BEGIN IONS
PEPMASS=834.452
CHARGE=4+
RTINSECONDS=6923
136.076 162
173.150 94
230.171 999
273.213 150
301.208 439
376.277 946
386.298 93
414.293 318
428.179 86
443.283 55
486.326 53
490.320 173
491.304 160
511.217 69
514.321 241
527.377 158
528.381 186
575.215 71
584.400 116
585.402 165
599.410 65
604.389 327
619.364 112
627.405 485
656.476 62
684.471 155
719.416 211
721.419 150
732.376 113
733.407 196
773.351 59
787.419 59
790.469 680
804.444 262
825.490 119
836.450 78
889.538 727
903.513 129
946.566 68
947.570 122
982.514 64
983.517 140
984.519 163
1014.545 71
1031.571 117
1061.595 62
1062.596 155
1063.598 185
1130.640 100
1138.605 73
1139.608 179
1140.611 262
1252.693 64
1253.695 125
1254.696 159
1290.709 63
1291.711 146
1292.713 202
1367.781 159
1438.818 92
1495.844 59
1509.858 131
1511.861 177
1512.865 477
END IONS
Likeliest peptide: [+229.1629]-VNAIYVPTDNM[+15.9949]VVSAAQSVVQVANENK[+229.1629] (99%)
Chemical formula: C139[13C]8H242N36[15N]2O47S
Monoisotopic mass: 3333.7644 Da
Explained intensity: 47%
Cleavages seen: 13 of 26
Peak annotations: imm. Y at 136.08 | cleaved tag at 230.17 | y(1)+ at 376.28 | internal-PTDN at 428.18 | b(2)+ at 443.28 | a(3)+ at 486.33 | y(2)+ at 490.32 | b(3)+ at 514.32 | internal-PTDNM[+15.9949] at 575.22 | a(4)+ at 599.41 | y(3)+ at 619.36 | b(4)+ at 627.41 | y(4)+ at 733.41 | y(5)-NH3+ at 787.42 | b(5)+ at 790.47 | y(5)+ at 804.44 | b(6)+ at 889.54 | y(6)+ at 903.51 | y(7)-NH3+ at 1014.55 | y(7)+ at 1031.57 | y(8)+ at 1130.64

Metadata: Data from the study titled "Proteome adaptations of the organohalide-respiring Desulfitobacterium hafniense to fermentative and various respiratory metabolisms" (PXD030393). Sampled organism(s): Desulfitobacterium hafniense DCB-2. Recorded for this sample: strain: DCB-2; material: cells; extract: OFF-Gel peptide fraction; fraction: 01. Digestion enzyme: trypsin. MS instrument: Orbitrap Fusion Lumos | fragmentation: HCD.